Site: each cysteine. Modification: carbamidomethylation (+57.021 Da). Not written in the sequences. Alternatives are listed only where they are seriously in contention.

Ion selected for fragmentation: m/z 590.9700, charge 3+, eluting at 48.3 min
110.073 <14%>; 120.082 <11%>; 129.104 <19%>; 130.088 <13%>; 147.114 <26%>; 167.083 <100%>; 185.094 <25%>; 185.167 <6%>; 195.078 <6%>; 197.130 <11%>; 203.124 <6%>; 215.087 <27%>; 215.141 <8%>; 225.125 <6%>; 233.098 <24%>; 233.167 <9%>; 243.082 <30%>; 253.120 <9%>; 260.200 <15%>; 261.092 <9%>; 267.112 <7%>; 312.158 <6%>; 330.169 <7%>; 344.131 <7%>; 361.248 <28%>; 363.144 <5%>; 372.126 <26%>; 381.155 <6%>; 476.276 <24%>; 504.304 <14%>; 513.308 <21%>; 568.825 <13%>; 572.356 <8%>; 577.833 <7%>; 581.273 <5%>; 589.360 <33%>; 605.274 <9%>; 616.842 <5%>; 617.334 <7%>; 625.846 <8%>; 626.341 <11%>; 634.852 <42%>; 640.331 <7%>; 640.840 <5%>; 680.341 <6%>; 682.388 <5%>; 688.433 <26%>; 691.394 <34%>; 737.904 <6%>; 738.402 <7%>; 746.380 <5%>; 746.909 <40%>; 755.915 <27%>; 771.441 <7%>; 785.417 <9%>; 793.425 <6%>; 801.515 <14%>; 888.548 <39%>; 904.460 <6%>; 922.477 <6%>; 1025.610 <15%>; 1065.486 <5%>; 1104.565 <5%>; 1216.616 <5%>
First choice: EMELNEHSLVIDTLK 0.90
PTMs: none | Molecular formula: C76H127N19O27S | Calculated monoisotopic mass: 1769.8870 Da | Share of listed intensity explained: 66% | Cleavages seen: 13 of 14 | Observed mass: 1769.888 Da
Assigned peaks: {"634.852": "y11++", "746.909": "y13-H2O++", "888.548": "y8", "691.394": "y12++", "589.360": "y5", "243.082": "b2-H2O", "361.248": "y3", "755.915": "y13++", "147.114": "y1", "372.126": "b3-H2O", "688.433": "y6", "233.098": "a2", "476.276": "y4", "513.308": "y9++", "129.104": "y1-H2O", "1025.610": "y9", "260.200": "y2", "110.073": "immonium H", "504.304": "y9-H2O++", "801.515": "y7", "130.088": "y1-NH3", "568.825": "y10-H2O++", "197.130": "int(TL-H2O)", "626.341": "y11-NH3++", "261.092": "b2", "215.141": "int(TL)", "625.846": "y11-H2O++", "577.833": "y10++", "330.169": "int(IDT)", "267.112": "int(EH)", "381.155": "int(NEH)", "312.158": "int(IDT-H2O)", "682.388": "y12-H2O++", "1065.486": "b9-H2O", "363.144": "int(NEH-H2O)"}

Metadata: organism=Homo sapiens. Acquired with HCD fragmentation.